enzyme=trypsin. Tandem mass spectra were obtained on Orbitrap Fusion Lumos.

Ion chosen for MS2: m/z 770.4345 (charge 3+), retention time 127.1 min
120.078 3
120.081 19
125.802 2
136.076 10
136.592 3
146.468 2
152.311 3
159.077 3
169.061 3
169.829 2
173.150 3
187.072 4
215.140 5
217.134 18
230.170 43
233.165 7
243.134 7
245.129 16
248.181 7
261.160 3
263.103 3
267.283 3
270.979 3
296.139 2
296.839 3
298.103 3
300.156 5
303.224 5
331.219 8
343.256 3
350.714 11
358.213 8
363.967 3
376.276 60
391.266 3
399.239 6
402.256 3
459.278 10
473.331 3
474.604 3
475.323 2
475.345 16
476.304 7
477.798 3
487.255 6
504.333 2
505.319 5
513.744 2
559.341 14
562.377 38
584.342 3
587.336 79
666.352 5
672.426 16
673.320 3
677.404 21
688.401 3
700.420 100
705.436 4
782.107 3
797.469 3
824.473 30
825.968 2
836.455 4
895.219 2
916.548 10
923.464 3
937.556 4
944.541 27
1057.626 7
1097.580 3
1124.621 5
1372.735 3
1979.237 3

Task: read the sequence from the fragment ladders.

The neutral mass is 2308.282 Da for the 3+ precursor at m/z 770.4345.

y series (read from the C-terminus; start 19.018, water plus a proton):
y1 376.276: +357.258 = K(+229.16)
y2 475.345: +99.069 = V
y3 562.377: +87.032 = S
y4 677.404: +115.027 = D
y5 824.473: +147.069 = F
y6 937.556: +113.083 = L/I
The whole peptide (MH+) lies 1371.73 above the last y ion, matching a gap, not read here

b series from the N-terminal end, starting value H+ (1.007):
b1 331.219: +330.212 = T with the terminal +229.16
b2 402.256: +71.037 = A
b3 459.278: +57.022 = G
b4 587.336: +128.058 = Q
b5 700.420: +113.084 = L/I
b6 797.469: +97.049 = P
b7 944.541: +147.072 = F
b8 1057.626: +113.085 = L/I
b? 1372.735: +315.109 = perhaps E + W (order unknown)

Sequence with mass gaps: (+229.16)-TAGQLPFL[315.109]LFDSVK(+229.16). Each L may be isoleucine.

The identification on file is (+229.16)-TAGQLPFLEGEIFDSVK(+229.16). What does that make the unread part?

EGE accounts for the 315.109 gap (calc. 315.107).
Total: 2308.272 Da calculated, 2308.282 Da from the precursor.

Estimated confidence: confident
What each peak is:
- Imm-F, 120.081
- internal EG-28, 159.077
- internal EG-18, 169.061
- internal EG, 187.072
- internal LE-28, 215.140
- internal PF-28, 217.134
- whole tag, 230.170
- internal FL-28, 233.165
- internal LE, 243.134
- internal PF, 245.129
- internal FL, 261.160
- internal FD, 263.103
- internal LEG, 300.156
- a1, 303.224
- b1, 331.219
- internal LPF, 358.213
- y1, 376.276
- b2, 402.256
- b3, 459.278
- y2, 475.345
- internal PFLE, 487.255
- a4, 559.341
- y3, 562.377
- b4, 587.336
- a5, 672.426
- internal PFLEGE, 673.320
- y4, 677.404
- b5, 700.420
- b6, 797.469
- y5, 824.473
- a7, 916.548
- y6, 937.556
- b7, 944.541
- b8, 1057.626
- b11, 1372.735